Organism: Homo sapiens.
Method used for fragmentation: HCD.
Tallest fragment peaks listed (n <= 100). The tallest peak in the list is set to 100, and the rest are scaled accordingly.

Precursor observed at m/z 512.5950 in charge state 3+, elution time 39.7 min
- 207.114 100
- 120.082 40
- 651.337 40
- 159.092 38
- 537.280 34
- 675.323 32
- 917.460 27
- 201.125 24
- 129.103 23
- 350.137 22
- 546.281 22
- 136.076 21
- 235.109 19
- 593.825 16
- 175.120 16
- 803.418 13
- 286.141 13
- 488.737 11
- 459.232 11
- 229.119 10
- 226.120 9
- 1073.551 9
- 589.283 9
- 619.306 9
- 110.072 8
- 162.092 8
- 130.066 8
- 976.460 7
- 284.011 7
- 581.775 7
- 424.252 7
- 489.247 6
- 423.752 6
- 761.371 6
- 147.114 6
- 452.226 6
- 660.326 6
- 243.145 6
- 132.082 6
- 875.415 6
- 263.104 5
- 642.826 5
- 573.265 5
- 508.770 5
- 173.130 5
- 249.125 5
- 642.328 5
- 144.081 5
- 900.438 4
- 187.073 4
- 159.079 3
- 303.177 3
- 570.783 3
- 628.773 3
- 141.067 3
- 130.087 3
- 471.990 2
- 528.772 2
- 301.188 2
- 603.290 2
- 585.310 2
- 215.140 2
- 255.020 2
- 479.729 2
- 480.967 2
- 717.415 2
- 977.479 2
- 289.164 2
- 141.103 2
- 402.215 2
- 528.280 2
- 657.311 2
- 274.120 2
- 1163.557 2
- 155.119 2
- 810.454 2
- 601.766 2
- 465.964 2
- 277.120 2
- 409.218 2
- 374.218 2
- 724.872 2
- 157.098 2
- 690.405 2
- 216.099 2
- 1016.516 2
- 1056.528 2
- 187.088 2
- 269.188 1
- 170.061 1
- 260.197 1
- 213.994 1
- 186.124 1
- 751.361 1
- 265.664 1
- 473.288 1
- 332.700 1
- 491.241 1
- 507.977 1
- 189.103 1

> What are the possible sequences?
SFDIGVNKDSLMPL
Probability correct: 90%
Other possibilities: none found

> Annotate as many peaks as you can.
120.082 (F immonium) | 207.114 (a2) | 235.109 (b2) | 243.145 (int. NK) | 350.137 (b3) | 402.215 (y7^2) | 459.232 (y8^2) | 473.288 (y4) | 479.729 (b9-18^2) | 488.737 (b9^2) | 508.770 (y9^2) | 528.280 (y10-18^2) | 528.772 (y10-17^2) | 537.280 (y10^2) | 585.310 (y11-17^2) | 593.825 (y11^2) | 619.306 (b6) | 642.328 (y12-18^2) | 642.826 (y12-17^2) | 651.337 (y12^2) | 657.311 (y6-18) | 675.323 (y6) | 724.872 (y13^2) | 803.418 (y7) | 900.438 (y8-17) | 917.460 (y8) | 976.460 (b9) | 1016.516 (y9) | 1056.528 (y10-17) | 1073.551 (y10)

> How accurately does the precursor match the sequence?
The error is -4.5 ppm relative to the theoretical m/z of 512.5973.